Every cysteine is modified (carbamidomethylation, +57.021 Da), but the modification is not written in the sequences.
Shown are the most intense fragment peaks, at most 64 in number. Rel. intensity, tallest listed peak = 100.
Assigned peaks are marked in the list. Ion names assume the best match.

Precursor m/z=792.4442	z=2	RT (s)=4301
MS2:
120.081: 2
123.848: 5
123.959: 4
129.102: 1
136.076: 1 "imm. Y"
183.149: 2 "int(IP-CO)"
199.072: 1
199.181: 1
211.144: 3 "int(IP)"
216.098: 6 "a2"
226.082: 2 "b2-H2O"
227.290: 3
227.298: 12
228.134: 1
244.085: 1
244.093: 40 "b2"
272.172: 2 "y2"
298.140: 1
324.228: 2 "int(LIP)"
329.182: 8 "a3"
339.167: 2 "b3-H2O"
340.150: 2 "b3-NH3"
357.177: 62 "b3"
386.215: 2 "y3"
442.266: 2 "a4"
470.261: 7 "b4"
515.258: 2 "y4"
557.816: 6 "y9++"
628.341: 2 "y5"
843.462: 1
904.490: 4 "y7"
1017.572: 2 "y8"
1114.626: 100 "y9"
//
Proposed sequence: NELIPLIYLENPR
Estimated confidence: confident
Calculated mass: 1582.8719 Da; Explained intensity: 88%; Backbone bonds with an ion: 9 of 12; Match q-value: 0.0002; Species: Homo sapiens; Neutral mass: 1582.874 Da; Stretches of unproven order: N1-E2, I7-Y8, P12-R13

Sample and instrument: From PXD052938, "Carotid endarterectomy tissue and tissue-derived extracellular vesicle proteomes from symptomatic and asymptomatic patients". Sample from Homo sapiens. enzyme=trypsin. For these measurements the instrument was Orbitrap Exploris 480 and fragmentation was done by HCD.